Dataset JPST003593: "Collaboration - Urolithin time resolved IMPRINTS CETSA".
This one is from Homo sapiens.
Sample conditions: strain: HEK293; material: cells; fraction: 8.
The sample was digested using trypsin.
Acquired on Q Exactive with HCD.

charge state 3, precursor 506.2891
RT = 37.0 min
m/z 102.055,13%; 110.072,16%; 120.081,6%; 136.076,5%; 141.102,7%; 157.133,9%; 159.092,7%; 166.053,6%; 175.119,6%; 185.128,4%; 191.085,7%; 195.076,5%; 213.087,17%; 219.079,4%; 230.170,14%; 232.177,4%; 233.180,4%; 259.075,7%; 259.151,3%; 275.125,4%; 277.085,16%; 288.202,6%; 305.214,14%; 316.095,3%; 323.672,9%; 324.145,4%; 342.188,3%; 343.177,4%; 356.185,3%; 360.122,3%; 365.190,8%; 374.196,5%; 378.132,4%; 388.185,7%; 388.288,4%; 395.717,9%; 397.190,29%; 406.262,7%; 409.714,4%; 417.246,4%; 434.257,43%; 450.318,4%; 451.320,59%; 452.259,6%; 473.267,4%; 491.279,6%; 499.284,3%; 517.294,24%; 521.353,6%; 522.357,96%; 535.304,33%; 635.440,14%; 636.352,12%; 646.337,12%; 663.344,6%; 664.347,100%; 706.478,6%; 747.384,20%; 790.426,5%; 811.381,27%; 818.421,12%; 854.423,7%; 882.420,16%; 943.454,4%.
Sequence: (tmtpro)-ETEM(ox)ALAK(tmtpro)
Confidence: 0.99
Calculated mass: 1515.8464 Da | Precursor error: -0.6 ppm | Share of listed intensity explained: 70% | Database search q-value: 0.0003 | From protein: Microtubule-associated protein 4 (MAP4, P27816) | Residues: 255-262 | Taxon: Homo sapiens
Ions assigned:
m/z 102.055,13% [imm. E]; 110.072,16% [none]; 120.081,6% [none]; 136.076,5% [none]; 141.102,7% [none]; 157.133,9% [internal AL-CO]; 159.092,7% [none]; 166.053,6% [none]; 175.119,6% [none]; 185.128,4% [internal AL]; 191.085,7% [internal M(ox)A-CO]; 195.076,5% [none]; 213.087,17% [none]; 219.079,4% [internal M(ox)A]; 230.170,14% [none]; 232.177,4% [none]; 233.180,4% [none]; 259.075,7% [internal EM(ox)-H2O]; 259.151,3% [none]; 275.125,4% [none]; 277.085,16% [internal EM(ox)]; 288.202,6% [none]; 305.214,14% [whole tag]; 316.095,3% [none]; 323.672,9% [none]; 324.145,4% [none]; 342.188,3% [none]; 343.177,4% [none]; 356.185,3% [none]; 360.122,3% [internal TEM(ox)-H2O]; 365.190,8% [none]; 374.196,5% [none]; 378.132,4% [internal TEM(ox)]; 388.185,7% [none]; 388.288,4% [none]; 395.717,9% [none]; 397.190,29% [none]; 406.262,7% [a1]; 409.714,4% [none]; 417.246,4% [none]; 434.257,43% [b1]; 450.318,4% [none]; 451.320,59% [y1]; 452.259,6% [none]; 473.267,4% [none]; 491.279,6% [none]; 499.284,3% [none]; 517.294,24% [b2-H2O]; 521.353,6% [none]; 522.357,96% [y2]; 535.304,33% [b2]; 635.440,14% [y3]; 636.352,12% [a3]; 646.337,12% [b3-H2O]; 663.344,6% [none]; 664.347,100% [b3]; 706.478,6% [y4]; 747.384,20% [b4-CH4SO]; 790.426,5% [none]; 811.381,27% [b4]; 818.421,12% [b5-CH4SO]; 854.423,7% [a5]; 882.420,16% [b5]; 943.454,4% [none].